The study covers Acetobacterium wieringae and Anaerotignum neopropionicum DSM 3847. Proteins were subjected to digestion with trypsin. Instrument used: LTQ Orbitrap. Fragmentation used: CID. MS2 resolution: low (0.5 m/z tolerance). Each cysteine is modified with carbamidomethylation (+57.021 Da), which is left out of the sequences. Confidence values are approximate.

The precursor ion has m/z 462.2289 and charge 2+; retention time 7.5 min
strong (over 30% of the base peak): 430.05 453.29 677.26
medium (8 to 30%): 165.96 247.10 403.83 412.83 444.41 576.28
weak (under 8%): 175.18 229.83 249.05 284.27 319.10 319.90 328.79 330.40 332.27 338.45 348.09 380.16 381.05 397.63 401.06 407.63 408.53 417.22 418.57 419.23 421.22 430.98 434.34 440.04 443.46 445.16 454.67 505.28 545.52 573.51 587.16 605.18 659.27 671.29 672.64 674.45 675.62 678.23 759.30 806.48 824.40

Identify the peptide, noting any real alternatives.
{"VM[+15.9949]TAADATK": 0.99}

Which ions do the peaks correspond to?
453.29: precursor-18^2 | 677.26: y7 | 247.10: b2 | 403.83: y8-18^2 | 576.28: y6 | 412.83: y8^2 | 417.22: y4-17 | 348.09: b3 | 587.16: b6-18 | 319.10: y3 | 505.28: y5 | 806.48: y8-18 | 678.23: y7 isotope

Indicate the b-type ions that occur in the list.
b2 and b3.

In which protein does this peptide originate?
Ketol-acid reductoisomerase (NADP(+)) (ilvC, A0A1F2PJ06, Acetobacterium wieringae), residues 64 to 72.

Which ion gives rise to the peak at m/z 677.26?
The peak at m/z 677.26 is y7: the last 7 residues (TAADATK), charge 1+.